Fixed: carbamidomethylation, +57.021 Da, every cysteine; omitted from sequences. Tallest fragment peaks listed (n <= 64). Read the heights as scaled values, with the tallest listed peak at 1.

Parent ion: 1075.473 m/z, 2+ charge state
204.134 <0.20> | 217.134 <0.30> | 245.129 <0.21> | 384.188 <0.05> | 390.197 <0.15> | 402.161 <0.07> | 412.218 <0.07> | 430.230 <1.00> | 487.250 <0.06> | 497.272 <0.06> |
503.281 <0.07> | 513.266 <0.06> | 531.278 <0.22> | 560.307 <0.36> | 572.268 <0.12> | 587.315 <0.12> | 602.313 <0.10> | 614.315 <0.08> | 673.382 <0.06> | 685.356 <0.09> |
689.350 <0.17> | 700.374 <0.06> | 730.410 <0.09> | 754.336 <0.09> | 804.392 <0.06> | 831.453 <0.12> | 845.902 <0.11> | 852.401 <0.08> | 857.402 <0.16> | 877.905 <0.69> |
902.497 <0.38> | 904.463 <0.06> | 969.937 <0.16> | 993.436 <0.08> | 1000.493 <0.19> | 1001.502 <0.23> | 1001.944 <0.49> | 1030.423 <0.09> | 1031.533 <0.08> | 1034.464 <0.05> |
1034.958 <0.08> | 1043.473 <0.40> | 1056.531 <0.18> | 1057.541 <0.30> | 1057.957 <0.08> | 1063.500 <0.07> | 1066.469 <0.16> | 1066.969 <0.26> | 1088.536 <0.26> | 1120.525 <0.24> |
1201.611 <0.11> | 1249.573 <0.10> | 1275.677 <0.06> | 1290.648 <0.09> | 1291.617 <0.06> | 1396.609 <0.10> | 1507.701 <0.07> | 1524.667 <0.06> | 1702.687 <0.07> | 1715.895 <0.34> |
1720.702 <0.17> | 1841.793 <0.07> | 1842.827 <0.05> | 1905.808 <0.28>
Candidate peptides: unidentified

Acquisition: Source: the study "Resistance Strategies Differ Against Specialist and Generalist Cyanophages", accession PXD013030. Experimental condition: organism: Synechococcus; treatment: cyanophage infection. Protease used: trypsin. Setup: Q Exactive, HCD.